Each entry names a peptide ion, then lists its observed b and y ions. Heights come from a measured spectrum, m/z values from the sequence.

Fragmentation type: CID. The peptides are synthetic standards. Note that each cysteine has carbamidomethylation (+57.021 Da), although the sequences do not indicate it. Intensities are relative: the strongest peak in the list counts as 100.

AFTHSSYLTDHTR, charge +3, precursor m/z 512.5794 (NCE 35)
pic 207.116 intensité 11 y3++
pic 315.154 intensité 11 y5++
pic 413.226 intensité 22 y3+
pic 496.743 intensité 22 y8++
pic 528.253 intensité 22 y4+
pic 540.259 intensité 33 y9++
pic 608.789 intensité 44 y10++
pic 629.300 intensité 44 y5+
pic 659.313 intensité 100 y11++
pic 794.347 intensité 22 b7+

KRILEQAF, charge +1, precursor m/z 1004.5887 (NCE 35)
pic 285.203 intensité 2 b2+
pic 398.287 intensité 4 b3+
pic 494.225 intensité 5 y4+
pic 511.371 intensité 11 b4+
pic 640.414 intensité 100 b5+
pic 720.393 intensité 2 y6+
pic 768.473 intensité 25 b6+
pic 839.510 intensité 51 b7+
pic 876.494 intensité 31 y7+

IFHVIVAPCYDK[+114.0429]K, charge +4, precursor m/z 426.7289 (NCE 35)
pic 261.160 intensité 2 b2+
pic 305.689 intensité 6 b5++
pic 308.813 intensité 5 y6+++
pic 332.492 intensité 3 y7+++
pic 334.174 intensité 3 y4++
pic 355.223 intensité 3 b6++
pic 365.515 intensité 2 y8+++
pic 389.251 intensité 3 y2+
pic 390.742 intensité 5 b7++
pic 398.219 intensité 27 b3+
pic 403.210 intensité 1 y9+++
pic 414.189 intensité 3 y5++
pic 439.268 intensité 2 b8++
pic 462.716 intensité 71 y6++
pic 481.919 intensité 1 y11+++
pic 497.287 intensité 5 b4+
pic 498.234 intensité 15 y7++
pic 504.278 intensité 4 y3+
pic 519.284 intensité 5 b9++
pic 519.934 intensité 3 b12+++
pic 530.941 intensité 100 y12+++
pic 547.769 intensité 7 y8++
pic 600.815 intensité 4 b10++
pic 604.311 intensité 1 y9++
pic 610.371 intensité 6 b5+
pic 658.329 intensité 2 b11++
pic 667.341 intensité 13 y4+
pic 709.440 intensité 3 b6+
pic 780.477 intensité 4 b7+
pic 924.424 intensité 1 y6+

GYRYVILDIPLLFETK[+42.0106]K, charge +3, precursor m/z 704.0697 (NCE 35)
pic 317.218 intensité 4 y2+
pic 418.266 intensité 10 y3+
pic 433.250 intensité 2 b7++
pic 490.764 intensité 13 b8++
pic 509.303 intensité 100 y8++
pic 547.309 intensité 60 y4+
pic 565.845 intensité 6 y9++
pic 595.832 intensité 11 b10++
pic 623.358 intensité 1 y10++
pic 639.325 intensité 7 b5+
pic 652.374 intensité 41 b11++
pic 679.900 intensité 5 y11++
pic 694.377 intensité 44 y5+
pic 752.409 intensité 4 b6+
pic 782.450 intensité 18 b13++
pic 807.461 intensité 15 y6+
pic 846.972 intensité 18 b14++
pic 865.493 intensité 3 b7+
pic 867.508 intensité 2 y14++
pic 897.495 intensité 9 b15++
pic 920.545 intensité 6 y7+
pic 980.520 intensité 16 b8+
pic 982.548 intensité 25 b16++
pic 1017.598 intensité 53 y8+
pic 1093.604 intensité 36 b9+
pic 1245.709 intensité 1 y10+
pic 1303.741 intensité 2 b11+

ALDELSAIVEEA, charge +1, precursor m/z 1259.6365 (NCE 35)
pic 429.198 intensité 3 b4+
pic 542.282 intensité 3 b5+
pic 560.293 intensité 2 y5+
pic 629.314 intensité 10 b6+
pic 700.351 intensité 27 b7+
pic 718.362 intensité 3 y7+
pic 813.435 intensité 64 b8+
pic 831.446 intensité 3 y8+
pic 912.504 intensité 53 b9+
pic 1041.546 intensité 52 b10+
pic 1170.589 intensité 100 b11+

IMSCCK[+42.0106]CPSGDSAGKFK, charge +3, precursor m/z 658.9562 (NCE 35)
pic 245.132 intensité 3 b2+
pic 479.298 intensité 1 y4+
pic 497.254 intensité 6 y10++
pic 550.335 intensité 1 y5+
pic 577.269 intensité 13 y11++
pic 583.727 intensité 2 b9++
pic 637.367 intensité 5 y6+
pic 652.225 intensité 2 b5+
pic 742.337 intensité 6 y13++
pic 777.296 intensité 1 b14++
pic 809.415 intensité 2 y8+
pic 822.331 intensité 9 b6+
pic 865.868 intensité 100 y15++
pic 896.447 intensité 1 y9+
pic 931.389 intensité 12 y16++
pic 982.361 intensité 2 b7+
pic 993.500 intensité 4 y10+

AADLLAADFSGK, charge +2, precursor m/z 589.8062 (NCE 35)
pic 204.134 intensité 4 y2+
pic 258.108 intensité 8 b3+
pic 291.166 intensité 6 y3+
pic 371.193 intensité 15 b4+
pic 438.235 intensité 13 y4+
pic 484.277 intensité 60 b5+
pic 518.769 intensité 3 y10++
pic 553.262 intensité 26 y5+
pic 554.288 intensité 5 y11++
pic 555.314 intensité 41 b6+
pic 624.299 intensité 48 y6+
pic 626.351 intensité 21 b7+
pic 695.336 intensité 100 y7+
pic 741.378 intensité 9 b8+
pic 808.420 intensité 39 y8+
pic 888.446 intensité 8 b9+
pic 921.504 intensité 5 y9+
pic 975.478 intensité 12 b10+
pic 1032.500 intensité 1 b11+
pic 1036.531 intensité 8 y10+

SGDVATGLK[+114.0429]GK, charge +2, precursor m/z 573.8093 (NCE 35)
pic 204.134 intensité 10 y2+
pic 260.088 intensité 45 b3+
pic 359.156 intensité 22 b4+
pic 394.735 intensité 3 y7++
pic 430.193 intensité 33 b5+
pic 444.269 intensité 9 y8++
pic 446.272 intensité 34 y3+
pic 472.246 intensité 4 b9++
pic 500.757 intensité 5 b10++
pic 501.783 intensité 14 y9++
pic 530.293 intensité 8 y10++
pic 531.241 intensité 30 b6+
pic 559.356 intensité 22 y4+
pic 588.262 intensité 3 b7+
pic 616.378 intensité 75 y5+
pic 701.346 intensité 13 b8+
pic 717.425 intensité 100 y6+
pic 788.462 intensité 98 y7+
pic 887.531 intensité 11 y8+
pic 943.484 intensité 20 b9+
pic 1000.506 intensité 7 b10+
pic 1002.558 intensité 1 y9+

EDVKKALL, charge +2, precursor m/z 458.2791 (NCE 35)
pic 132.102 intensité 2 y1+
pic 245.186 intensité 14 y2+
pic 286.710 intensité 2 y5++
pic 316.223 intensité 2 y3+
pic 336.190 intensité 100 b6++
pic 344.145 intensité 3 b3+
pic 392.732 intensité 28 b7++
pic 393.758 intensité 24 y7++
pic 444.318 intensité 12 y4+
pic 572.413 intensité 15 y5+
pic 600.335 intensité 2 b5+
pic 671.481 intensité 24 y6+
pic 784.456 intensité 10 b7+
pic 786.508 intensité 7 y7+

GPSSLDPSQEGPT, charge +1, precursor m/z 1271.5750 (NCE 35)
pic 442.230 intensité 8 b5+
pic 531.241 intensité 2 y5+
pic 557.257 intensité 7 b6+
pic 618.273 intensité 2 y6+
pic 654.309 intensité 1 b7+
pic 715.326 intensité 100 y7+
pic 741.341 intensité 5 b8+
pic 830.353 intensité 13 y8+
pic 869.400 intensité 17 b9+
pic 943.437 intensité 3 y9+
pic 998.443 intensité 48 b10+
pic 1030.469 intensité 5 y10+
pic 1055.464 intensité 23 b11+
pic 1117.501 intensité 4 y11+
pic 1152.517 intensité 4 b12+
pic 1214.554 intensité 1 y12+